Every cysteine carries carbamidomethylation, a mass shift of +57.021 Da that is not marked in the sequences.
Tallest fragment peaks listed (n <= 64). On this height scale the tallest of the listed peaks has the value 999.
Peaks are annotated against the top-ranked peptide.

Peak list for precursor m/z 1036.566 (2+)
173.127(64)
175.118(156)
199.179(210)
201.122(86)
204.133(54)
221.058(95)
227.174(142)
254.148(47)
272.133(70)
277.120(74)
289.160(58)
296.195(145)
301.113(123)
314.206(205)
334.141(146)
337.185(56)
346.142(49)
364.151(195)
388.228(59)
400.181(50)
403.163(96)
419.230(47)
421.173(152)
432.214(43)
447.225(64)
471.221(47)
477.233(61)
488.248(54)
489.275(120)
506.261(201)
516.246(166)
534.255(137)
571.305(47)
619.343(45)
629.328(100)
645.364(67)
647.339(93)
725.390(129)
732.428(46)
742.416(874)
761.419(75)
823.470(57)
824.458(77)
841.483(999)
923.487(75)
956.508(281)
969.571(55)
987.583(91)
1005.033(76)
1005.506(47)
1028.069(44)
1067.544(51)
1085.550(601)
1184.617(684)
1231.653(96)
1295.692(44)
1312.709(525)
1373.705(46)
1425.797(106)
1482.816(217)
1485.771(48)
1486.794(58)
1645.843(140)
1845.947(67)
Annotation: 175.118 (y1 +R); 289.160 (y2 +N); 388.228 (y3 +V); 489.275 (y4 +T); 645.364 (y6 +GV); 742.416 (y7 +P); 841.483 (y8 +V); 956.508 (y9 +D); 1085.550 (y10 +E); 1184.617 (y11 +V); 1312.709 (y12 +K); 1425.797 (y13 +L); 1482.816 (y14 +G); 1645.843 (y15 +M(diox)); 1845.947 (y17 +SL); 923.487 (y17 2+); 227.174 (b2 +LI); 314.206 (b3 +S); 647.339 (b6 +LM(diox)G); 987.583 (b9 +LKV); 1231.653 (b11 +ED); 272.133 (y2-NH3); 725.390 (y7-NH3); 823.470 (y8-H2O); 824.458 (y8-NH3); 1067.544 (y10-H2O); 1295.692 (y12-NH3); 296.195 (b3-H2O); 629.328 (b6-H2O); 969.571 (b9-H2O); 199.179 (a2); 619.343 (a6); 173.127 (IS-CO internal); 201.122 (IS internal); 221.058 (M(diox)G internal); 254.148 (VPG internal); 277.120 (LM(diox) internal); 334.141 (LM(diox)G internal); 346.142 (SLM(diox)-H2O internal); 364.151 (SLM(diox) internal); 421.173 (SLM(diox)G internal); 447.225 (LM(diox)GL internal); 477.233 (ISLM(diox) internal)
Putative IDs:
#1 LISLM(diox)GLKVEDVPGVTVNR (probable)
Mods: dioxidation on M5
Chemical formula: C90H158N24O29S
Explained intensity: 83%
Cleavages seen: 16 of 18
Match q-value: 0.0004

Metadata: Sample from Flavobacterium johnsoniae UW101. Enzymatic digestion was performed using trypsin. The experiment used Orbitrap Fusion Lumos as its mass spectrometer.